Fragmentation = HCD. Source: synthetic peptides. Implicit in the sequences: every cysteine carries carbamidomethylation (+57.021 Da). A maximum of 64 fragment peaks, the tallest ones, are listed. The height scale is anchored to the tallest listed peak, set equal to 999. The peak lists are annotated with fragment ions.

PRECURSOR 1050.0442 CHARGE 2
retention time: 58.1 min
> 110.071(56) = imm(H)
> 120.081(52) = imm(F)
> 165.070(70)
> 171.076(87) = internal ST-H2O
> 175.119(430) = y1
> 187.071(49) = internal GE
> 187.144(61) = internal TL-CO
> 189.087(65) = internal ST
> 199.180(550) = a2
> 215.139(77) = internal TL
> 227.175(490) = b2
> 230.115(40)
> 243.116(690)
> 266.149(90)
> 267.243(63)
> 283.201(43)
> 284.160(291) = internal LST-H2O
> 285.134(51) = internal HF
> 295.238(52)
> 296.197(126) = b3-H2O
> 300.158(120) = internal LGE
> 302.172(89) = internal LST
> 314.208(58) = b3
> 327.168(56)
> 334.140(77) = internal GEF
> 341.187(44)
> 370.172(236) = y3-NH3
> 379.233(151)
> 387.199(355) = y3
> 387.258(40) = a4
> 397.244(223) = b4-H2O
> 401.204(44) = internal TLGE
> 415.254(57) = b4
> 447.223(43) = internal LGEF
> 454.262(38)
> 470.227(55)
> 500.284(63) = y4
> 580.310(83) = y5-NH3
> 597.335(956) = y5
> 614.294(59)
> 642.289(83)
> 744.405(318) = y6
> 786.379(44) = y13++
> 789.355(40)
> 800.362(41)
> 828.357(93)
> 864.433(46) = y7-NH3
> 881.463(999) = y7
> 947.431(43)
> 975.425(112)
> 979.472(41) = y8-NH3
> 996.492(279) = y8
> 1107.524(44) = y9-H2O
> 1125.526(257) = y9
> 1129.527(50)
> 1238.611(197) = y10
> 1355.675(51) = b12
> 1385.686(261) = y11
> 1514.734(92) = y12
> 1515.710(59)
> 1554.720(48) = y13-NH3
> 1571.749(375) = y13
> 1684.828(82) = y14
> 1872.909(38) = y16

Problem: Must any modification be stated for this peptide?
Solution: No modification to report.

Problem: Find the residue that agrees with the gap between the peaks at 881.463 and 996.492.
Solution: Here the gap is 115.029, a match for aspartate (D) with its residue mass of 115.027.

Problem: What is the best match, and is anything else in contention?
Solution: LLSTLGEFLEDHFPLPDR (0.99)

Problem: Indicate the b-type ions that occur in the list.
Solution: b2, b3, b4 and b12.

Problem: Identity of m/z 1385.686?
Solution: At m/z 1385.686 the ion is y11, which denotes the last 11 residues (FLEDHFPLPDR), charge 1+.

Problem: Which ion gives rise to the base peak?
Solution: For m/z 881.463, the assignment is y7: the last 7 residues (HFPLPDR), charge 1+.